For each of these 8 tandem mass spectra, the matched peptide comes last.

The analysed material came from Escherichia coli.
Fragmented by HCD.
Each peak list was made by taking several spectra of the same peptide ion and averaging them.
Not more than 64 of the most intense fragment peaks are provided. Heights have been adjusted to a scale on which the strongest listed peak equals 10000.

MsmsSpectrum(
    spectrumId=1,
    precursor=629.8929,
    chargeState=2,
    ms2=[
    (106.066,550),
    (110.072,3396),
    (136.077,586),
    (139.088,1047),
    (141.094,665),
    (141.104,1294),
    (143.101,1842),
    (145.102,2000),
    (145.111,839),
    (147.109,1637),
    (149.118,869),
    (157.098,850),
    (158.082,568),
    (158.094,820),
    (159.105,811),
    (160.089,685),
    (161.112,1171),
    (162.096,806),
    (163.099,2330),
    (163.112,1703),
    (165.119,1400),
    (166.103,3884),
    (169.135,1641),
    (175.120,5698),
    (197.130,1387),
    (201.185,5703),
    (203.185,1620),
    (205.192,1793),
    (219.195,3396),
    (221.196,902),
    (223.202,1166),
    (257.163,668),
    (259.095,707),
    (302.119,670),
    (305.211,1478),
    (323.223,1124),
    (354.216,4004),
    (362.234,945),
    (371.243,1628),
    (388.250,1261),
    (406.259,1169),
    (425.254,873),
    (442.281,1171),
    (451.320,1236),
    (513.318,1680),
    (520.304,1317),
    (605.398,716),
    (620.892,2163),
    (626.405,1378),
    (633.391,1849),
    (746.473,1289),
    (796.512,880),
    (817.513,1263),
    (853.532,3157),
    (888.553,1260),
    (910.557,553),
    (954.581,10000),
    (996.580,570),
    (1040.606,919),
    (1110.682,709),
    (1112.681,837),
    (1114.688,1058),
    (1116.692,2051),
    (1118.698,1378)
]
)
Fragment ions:
| m/z | ion |
|---|---|
| 175.120 | y1 |
| 354.216 | y3-NH3 |
| 853.532 | y9 |
| 620.892 | p-H2O^2 |
| 633.391 | b4 |
| 513.318 | y5 |
| 371.243 | y3 |
| 305.211 | cleaved tag |
| 626.405 | y6 |
| 520.304 | b3 |
| 746.473 | b5 |
| 817.513 | b6 |
| 888.553 | b7 |
| 442.281 | y4 |
| 406.259 | b1 |
| 796.512 | y8 |
| 425.254 | y4-NH3 |
| 158.094 | y1-NH3 |
| 605.398 | a4 |
| 257.163 | y5^2 |
Best candidate: (itraq8)-TGGILAAPVR - 99%
Chemical formula: C49[13C]7H99N16[15N]O15
Matched intensity: 33%

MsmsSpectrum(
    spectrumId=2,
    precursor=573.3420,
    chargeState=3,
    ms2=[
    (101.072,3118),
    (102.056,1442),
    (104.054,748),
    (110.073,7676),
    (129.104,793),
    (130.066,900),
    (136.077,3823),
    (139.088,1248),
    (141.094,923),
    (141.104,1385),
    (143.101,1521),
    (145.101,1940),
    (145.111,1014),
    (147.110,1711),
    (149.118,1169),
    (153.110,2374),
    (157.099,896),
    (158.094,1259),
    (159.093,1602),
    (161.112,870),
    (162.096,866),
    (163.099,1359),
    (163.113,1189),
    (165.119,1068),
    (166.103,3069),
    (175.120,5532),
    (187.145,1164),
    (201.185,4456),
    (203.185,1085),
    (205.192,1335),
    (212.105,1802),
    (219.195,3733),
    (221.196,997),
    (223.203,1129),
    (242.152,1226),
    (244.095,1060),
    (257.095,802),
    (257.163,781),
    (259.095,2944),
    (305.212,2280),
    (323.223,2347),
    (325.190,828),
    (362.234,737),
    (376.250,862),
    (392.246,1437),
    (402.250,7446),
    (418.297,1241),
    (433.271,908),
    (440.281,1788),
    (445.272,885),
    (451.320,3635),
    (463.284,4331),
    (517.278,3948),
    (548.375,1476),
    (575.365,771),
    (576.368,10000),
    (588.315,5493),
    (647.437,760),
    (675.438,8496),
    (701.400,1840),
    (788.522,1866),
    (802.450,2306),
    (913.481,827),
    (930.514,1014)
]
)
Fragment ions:
| m/z | ion |
|---|---|
| 576.368 | b3 |
| 675.438 | b4 |
| 402.250 | y4 |
| 175.120 | y1 |
| 588.315 | y6 |
| 463.284 | b2 |
| 517.278 | y5 |
| 101.072 | Q immonium |
| 802.450 | y8 |
| 305.212 | cleaved tag |
| 788.522 | b5 |
| 701.400 | y7 |
| 548.375 | a3 |
| 392.246 | b1 |
| 158.094 | y1-NH3 |
| 242.152 | IQ internal |
| 244.095 | AN(deam)G internal |
| 930.514 | y9 |
| 445.272 | b2-H2O |
| 913.481 | y9-NH3 |
| 257.163 | y2-NH3 |
| 647.437 | a4 |
Best candidate: (itraq8)-SALVIQTLAN(deam)GAVR - 99%
Chemical formula: C68[13C]7H132N21[15N]O23
Matched intensity: 48%

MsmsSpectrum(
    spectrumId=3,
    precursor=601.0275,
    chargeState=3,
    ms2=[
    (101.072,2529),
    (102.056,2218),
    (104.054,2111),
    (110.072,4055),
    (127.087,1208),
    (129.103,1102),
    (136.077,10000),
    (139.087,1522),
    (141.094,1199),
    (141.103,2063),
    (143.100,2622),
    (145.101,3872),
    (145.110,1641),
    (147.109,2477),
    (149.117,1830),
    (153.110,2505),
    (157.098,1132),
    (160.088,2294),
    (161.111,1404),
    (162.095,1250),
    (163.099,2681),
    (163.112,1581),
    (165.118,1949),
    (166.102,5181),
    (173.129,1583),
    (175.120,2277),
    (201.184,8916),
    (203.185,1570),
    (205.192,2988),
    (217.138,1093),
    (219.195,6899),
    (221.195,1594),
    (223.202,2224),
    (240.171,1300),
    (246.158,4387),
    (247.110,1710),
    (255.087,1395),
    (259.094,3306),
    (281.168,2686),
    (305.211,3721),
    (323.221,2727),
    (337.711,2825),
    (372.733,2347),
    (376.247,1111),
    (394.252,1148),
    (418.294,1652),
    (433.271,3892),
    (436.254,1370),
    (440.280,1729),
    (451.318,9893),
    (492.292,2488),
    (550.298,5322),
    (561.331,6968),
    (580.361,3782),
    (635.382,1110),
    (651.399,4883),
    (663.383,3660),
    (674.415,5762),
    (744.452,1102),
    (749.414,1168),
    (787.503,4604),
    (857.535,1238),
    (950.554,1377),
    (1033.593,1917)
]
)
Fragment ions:
| m/z | ion |
|---|---|
| 136.077 | Y immonium |
| 451.318 | y1 |
| 561.331 | b2 |
| 674.415 | b3 |
| 651.399 | y3 |
| 787.503 | b4 |
| 433.271 | b1 |
| 580.361 | y2 |
| 305.211 | cleaved tag |
| 101.072 | Q immonium |
| 102.056 | E immonium |
| 1033.593 | b6-H2O |
| 950.554 | b5 |
Best candidate: (itraq8)-QQLLYTVAEK(itraq8) - 99%
Chemical formula: C68[13C]14H137N19[15N]2O23
Matched intensity: 34%

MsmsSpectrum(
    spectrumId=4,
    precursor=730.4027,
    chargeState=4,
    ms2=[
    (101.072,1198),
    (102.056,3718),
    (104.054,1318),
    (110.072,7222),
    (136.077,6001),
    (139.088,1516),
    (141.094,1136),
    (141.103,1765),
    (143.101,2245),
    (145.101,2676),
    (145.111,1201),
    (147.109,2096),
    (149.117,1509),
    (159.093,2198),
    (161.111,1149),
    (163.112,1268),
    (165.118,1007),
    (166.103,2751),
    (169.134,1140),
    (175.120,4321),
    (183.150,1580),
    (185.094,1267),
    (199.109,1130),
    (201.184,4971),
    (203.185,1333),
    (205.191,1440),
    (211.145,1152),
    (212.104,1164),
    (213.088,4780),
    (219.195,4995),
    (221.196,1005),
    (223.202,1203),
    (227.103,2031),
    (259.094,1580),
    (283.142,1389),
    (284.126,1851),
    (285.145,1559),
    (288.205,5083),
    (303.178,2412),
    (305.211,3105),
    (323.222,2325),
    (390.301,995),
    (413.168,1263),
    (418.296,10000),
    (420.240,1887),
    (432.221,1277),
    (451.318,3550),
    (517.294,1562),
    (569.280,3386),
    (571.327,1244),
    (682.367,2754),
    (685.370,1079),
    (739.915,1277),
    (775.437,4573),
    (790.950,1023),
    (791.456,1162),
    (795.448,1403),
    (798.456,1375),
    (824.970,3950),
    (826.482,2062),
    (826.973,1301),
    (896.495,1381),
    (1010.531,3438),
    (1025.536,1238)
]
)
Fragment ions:
| m/z | ion |
|---|---|
| 418.296 | b1 |
| 110.072 | H immonium |
| 175.120 | y1 |
| 102.056 | E immonium |
| 569.280 | y4 |
| 305.211 | cleaved tag |
| 682.367 | y5 |
| 303.178 | y2 |
| 826.482 | b13^2 |
| 285.145 | y4^2 |
| 795.448 | y6 |
| 896.495 | y7 |
| 826.973 | b13^2 M+1 |
| 432.221 | y3 |
| 1025.536 | y8 |
| 101.072 | Q immonium |
| 791.456 | b12^2 M+1 |
| 790.950 | b12^2 |
| 390.301 | a1 |
Best candidate: (itraq8)-LPLALDSRPPSEALEETLLHEQR - 99%
Chemical formula: C121[13C]7H212N35[15N]O41
Matched intensity: 35%

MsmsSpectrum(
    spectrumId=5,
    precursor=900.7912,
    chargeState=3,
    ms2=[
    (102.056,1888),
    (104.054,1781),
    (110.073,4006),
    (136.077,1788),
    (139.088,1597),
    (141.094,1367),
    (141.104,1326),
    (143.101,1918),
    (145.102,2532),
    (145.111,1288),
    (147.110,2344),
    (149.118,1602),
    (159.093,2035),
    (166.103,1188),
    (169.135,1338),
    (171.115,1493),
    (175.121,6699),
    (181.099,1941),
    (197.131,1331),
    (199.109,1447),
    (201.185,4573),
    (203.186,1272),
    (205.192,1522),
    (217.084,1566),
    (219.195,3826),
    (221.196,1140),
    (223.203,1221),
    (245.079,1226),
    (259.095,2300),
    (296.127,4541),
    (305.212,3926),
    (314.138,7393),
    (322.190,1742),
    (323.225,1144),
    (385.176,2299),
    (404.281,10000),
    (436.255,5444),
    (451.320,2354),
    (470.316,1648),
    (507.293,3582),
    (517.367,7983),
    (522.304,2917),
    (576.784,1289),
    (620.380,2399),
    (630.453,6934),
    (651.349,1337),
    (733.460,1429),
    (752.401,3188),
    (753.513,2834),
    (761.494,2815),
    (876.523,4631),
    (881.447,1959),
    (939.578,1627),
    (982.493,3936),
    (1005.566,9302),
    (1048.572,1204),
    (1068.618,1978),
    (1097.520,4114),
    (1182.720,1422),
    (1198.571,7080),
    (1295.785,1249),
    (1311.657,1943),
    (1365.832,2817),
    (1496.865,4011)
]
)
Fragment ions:
| m/z | ion |
|---|---|
| 404.281 | b1 |
| 1005.566 | b6 |
| 517.367 | b2 |
| 314.138 | PTD internal |
| 1198.571 | y10 |
| 630.453 | b3 |
| 175.121 | y1 |
| 876.523 | b5 |
| 296.127 | PTD-H2O internal |
| 1097.520 | y9 |
| 982.493 | y8 |
| 305.212 | cleaved tag |
| 752.401 | y6 |
| 522.304 | y4 |
| 761.494 | b4 |
| 385.176 | PTDA internal |
| 881.447 | y7 |
| 1311.657 | y11 |
| 181.099 | PT-H2O internal |
| 102.056 | E immonium |
| 104.054 | M immonium |
| 322.190 | y2 |
| 217.084 | TD internal |
| 171.115 | PT-CO internal |
| 199.109 | PT internal |
| 651.349 | y5 |
| 245.079 | DE internal |
Best candidate: (itraq8)-VIIMDEPTDALTDTETESLFR - 99%
Chemical formula: C110[13C]7H190N27[15N]O42S
Matched intensity: 58%

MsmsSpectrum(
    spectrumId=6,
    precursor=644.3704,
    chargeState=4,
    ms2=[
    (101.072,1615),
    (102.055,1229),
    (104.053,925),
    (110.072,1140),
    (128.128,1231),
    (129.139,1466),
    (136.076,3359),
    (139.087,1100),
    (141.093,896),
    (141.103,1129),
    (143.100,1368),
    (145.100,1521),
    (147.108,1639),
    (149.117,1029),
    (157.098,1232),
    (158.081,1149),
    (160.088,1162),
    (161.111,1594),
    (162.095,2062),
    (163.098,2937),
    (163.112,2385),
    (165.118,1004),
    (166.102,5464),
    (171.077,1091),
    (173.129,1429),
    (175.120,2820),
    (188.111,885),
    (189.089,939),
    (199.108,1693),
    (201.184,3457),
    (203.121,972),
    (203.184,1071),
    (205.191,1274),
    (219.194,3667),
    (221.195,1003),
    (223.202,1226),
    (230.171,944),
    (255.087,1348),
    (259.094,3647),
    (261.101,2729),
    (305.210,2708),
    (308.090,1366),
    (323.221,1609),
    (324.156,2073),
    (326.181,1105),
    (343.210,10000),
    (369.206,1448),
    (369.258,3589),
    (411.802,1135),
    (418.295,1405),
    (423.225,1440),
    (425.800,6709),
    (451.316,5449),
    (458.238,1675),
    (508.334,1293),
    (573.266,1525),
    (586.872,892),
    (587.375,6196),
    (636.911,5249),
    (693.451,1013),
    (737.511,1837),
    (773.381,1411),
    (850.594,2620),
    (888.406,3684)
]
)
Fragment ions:
| m/z | ion |
|---|---|
| 343.210 | y3 |
| 425.800 | b2^2 |
| 587.375 | b5^2 |
| 636.911 | b6^2 |
| 888.406 | y8 |
| 369.258 | b1^2 |
| 175.120 | y1 |
| 305.210 | cleaved tag |
| 850.594 | b2 |
| 324.156 | PPE internal |
| 737.511 | b1 |
| 458.238 | y4 |
| 573.266 | y5 |
| 423.225 | PPEV internal |
| 773.381 | y7 |
| 102.055 | E immonium |
| 326.181 | y3-NH3 |
| 693.451 | b7^2 |
Best candidate: (itraq8)-K(itraq8)IPPEVLTSLN(deam)SIDDPAR - 99%
Chemical formula: C100[13C]14H192N28[15N]2O36
Matched intensity: 42%

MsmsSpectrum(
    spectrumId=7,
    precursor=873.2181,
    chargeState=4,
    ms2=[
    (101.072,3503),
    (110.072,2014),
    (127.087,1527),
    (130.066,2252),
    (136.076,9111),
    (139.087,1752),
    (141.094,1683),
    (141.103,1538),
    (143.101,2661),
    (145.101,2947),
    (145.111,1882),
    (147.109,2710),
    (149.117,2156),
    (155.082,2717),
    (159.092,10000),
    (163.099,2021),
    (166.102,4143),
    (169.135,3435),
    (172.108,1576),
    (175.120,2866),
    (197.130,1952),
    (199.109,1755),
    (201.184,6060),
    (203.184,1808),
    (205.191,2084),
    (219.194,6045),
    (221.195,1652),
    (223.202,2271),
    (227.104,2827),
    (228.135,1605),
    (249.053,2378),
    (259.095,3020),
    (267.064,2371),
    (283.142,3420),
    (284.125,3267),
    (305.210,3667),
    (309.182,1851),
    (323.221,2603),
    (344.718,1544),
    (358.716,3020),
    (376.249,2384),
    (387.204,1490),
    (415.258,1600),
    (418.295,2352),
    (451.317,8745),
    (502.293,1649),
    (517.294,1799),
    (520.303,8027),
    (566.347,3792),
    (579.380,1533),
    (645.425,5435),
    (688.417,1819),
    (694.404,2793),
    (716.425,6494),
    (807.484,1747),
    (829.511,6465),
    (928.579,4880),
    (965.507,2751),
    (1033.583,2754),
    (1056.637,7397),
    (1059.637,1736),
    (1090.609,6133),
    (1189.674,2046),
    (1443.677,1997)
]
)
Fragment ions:
| m/z | ion |
|---|---|
| 159.092 | W immonium |
| 451.317 | y1 |
| 520.303 | b2 |
| 1056.637 | b7 |
| 716.425 | b4 |
| 829.511 | b5 |
| 1090.609 | y7 |
| 928.579 | b6 |
| 566.347 | y2 |
| 305.210 | cleaved tag |
| 101.072 | Q immonium |
| 283.142 | QPG internal |
| 284.125 | GPE internal |
| 694.404 | y3 |
| 1033.583 | y6 |
| 1189.674 | y8 |
| 517.294 | y6^2 |
| 807.484 | y4 |
| 502.293 | b2-H2O |
Best candidate: (itraq8)-SQPVLVQPGQTGAMN(deam)STLWVGPEIQDK(itraq8) - 90%
Chemical formula: C140[13C]14H249N39[15N]2O48S
Matched intensity: 43%

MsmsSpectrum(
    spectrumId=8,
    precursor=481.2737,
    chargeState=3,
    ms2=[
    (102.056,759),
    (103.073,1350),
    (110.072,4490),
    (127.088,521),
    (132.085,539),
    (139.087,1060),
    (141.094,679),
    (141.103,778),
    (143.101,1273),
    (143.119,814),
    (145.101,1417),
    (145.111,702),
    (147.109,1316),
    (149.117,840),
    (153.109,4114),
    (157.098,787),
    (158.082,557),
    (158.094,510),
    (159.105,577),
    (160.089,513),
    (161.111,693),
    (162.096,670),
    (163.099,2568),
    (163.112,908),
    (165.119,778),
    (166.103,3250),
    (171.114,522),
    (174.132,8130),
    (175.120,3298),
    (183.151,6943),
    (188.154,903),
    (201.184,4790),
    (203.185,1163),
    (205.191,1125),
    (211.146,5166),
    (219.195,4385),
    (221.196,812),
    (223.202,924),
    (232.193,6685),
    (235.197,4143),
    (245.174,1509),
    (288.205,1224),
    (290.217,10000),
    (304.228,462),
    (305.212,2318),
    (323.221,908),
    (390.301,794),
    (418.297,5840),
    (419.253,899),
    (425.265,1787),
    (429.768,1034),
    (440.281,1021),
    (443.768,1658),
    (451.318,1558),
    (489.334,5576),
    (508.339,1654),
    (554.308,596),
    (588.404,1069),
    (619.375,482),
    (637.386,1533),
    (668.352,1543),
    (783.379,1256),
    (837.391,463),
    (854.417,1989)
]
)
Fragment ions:
| m/z | ion |
|---|---|
| 418.297 | b1 |
| 489.334 | b2 |
| 110.072 | H immonium |
| 175.120 | y1 |
| 305.212 | cleaved tag |
| 854.417 | y7 |
| 425.265 | y3 |
| 668.352 | y5 |
| 783.379 | y6 |
| 288.205 | y2 |
| 588.404 | b3 |
| 390.301 | a1 |
| 102.056 | E immonium |
| 554.308 | y4 |
| 158.094 | y1-NH3 |
| 837.391 | y7-NH3 |
Best candidate: (itraq8)-LAVADNEHLR - 99%
Chemical formula: C55[13C]7H104N19[15N]O19
Matched intensity: 26%